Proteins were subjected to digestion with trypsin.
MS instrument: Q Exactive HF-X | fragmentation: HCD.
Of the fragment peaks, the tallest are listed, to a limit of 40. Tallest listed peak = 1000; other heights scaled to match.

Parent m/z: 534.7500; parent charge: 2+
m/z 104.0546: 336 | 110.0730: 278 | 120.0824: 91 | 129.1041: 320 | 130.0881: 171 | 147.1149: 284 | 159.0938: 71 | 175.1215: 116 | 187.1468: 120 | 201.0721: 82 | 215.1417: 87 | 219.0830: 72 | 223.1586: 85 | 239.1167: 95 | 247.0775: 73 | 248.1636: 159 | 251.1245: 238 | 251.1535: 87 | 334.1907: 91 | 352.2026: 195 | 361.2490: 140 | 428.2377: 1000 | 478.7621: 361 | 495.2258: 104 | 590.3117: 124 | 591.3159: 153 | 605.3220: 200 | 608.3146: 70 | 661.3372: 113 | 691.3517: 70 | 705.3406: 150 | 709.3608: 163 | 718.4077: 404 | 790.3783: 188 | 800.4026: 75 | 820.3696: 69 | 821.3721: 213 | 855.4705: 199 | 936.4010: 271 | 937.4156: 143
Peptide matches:
- MFENGDISR	good, 90%
PTMs: none
Elemental formula: C44H69N13O16S
Bonds covered: 3 of 8
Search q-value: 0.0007
From protein: Cation:proton antiporter (RAK27_03795, A0AAW9JQL1)
Species: Carnobacterium maltaromaticum
Identified fragments: {"104.0546": "imm. M", "251.1245": "a2", "790.3783": "y7", "175.1215": "y1", "661.3372": "y6", "120.0824": "imm. F"}